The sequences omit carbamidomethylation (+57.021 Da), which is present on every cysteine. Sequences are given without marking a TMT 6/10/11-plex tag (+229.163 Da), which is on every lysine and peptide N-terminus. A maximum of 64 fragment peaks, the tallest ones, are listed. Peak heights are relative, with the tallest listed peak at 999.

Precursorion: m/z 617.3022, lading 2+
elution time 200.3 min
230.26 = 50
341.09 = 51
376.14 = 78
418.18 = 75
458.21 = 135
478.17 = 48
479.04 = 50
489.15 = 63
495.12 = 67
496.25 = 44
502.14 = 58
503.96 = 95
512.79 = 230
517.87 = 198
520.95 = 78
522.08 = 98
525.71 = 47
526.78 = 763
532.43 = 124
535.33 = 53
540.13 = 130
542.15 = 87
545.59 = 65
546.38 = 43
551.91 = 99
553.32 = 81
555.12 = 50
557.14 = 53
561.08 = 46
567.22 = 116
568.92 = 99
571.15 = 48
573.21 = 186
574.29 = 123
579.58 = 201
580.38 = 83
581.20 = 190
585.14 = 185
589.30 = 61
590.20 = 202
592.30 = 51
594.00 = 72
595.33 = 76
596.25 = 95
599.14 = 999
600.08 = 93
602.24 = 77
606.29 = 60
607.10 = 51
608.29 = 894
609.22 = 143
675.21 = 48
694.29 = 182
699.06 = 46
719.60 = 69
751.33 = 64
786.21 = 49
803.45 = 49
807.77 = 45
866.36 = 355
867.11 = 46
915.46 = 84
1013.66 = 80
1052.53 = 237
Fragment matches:
| m/z | ion |
|---|---|
| 540.13 | y(4) |
| 418.18 | b(2) +ST |
| 581.20 | b(3) +Y |
| 694.29 | b(4) +L |
| 751.33 | b(5) +G |
| 866.36 | b(6) +D |
| 1052.53 | b(7) +W |
| 522.08 | y(4)-H2O |
| 553.32 | a(3) |
| 608.29 | precursor-H2O^2 |
Rank 1: STYLGDWY (99%)
Mods: only the fixed ones; Molecular formula: C56[13C]4H81N10[15N]O17; Mass error: -1.5 ppm; Share of listed intensity explained: 27%; Species: Rattus norvegicus; Measured neutral mass: 1232.590 Da; Peptide ends: one end was not made by the enzyme

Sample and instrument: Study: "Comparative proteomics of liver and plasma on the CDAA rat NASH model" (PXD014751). The biological material was derived from Rattus norvegicus. Recorded for this sample: strain: Han Wistar (RjHan:WI); time: 12 weeks on diet; diet: CDAA and CSAA animals mixed in one TMT plex. Cleaved with trypsin. Acquisition details: instrument Orbitrap Fusion Lumos, fragmentation CID. MS2 resolution: low (0.5 m/z tolerance).